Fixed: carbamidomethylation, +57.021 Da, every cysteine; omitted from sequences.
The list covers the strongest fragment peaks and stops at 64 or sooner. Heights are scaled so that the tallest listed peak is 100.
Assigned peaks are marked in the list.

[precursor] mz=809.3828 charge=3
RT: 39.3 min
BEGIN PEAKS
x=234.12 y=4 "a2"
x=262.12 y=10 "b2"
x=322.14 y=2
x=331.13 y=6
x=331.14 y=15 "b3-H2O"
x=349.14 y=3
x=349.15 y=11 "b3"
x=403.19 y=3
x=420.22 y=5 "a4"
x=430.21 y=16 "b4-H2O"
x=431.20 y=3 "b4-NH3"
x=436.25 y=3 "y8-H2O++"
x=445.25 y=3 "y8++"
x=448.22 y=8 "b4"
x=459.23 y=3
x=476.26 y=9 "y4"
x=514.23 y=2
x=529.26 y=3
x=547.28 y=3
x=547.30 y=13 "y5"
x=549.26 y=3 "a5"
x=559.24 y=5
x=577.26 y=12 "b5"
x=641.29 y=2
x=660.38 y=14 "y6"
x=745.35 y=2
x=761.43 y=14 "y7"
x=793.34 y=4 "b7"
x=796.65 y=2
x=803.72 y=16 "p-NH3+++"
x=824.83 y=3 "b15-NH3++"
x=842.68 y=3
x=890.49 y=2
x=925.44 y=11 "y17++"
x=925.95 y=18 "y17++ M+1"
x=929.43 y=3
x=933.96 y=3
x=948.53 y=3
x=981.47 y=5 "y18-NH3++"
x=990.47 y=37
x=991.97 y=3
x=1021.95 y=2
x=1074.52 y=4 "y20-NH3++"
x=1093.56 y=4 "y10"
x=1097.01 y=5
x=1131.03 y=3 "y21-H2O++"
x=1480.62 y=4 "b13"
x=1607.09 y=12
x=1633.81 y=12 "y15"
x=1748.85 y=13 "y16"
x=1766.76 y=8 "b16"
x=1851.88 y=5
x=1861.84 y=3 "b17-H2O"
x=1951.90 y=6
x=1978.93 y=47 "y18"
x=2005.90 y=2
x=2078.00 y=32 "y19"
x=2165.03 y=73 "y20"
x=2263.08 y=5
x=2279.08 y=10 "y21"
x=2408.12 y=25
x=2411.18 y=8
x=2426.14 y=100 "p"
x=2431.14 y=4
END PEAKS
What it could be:
- FNSVETDGRPDDFGQTLAMIGR, probability 99%
Theoretical neutral mass: 2425.1332 Da | Explained intensity: 76% | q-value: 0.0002 | Protein: ADP-heptose--LPS heptosyltransferase (CCNA_01103, A0A0H3C7B3) | Taxon: Caulobacter vibrioides | Measured neutral mass: 2425.127 Da | Residues whose order the peaks leave open: G8-D12, M19-R22

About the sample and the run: Organism of origin: Caulobacter vibrioides NA1000. Sample conditions: strain: NA1000; material: whole cells. The digest was prepared with trypsin. Source instrument: timsTOF Pro.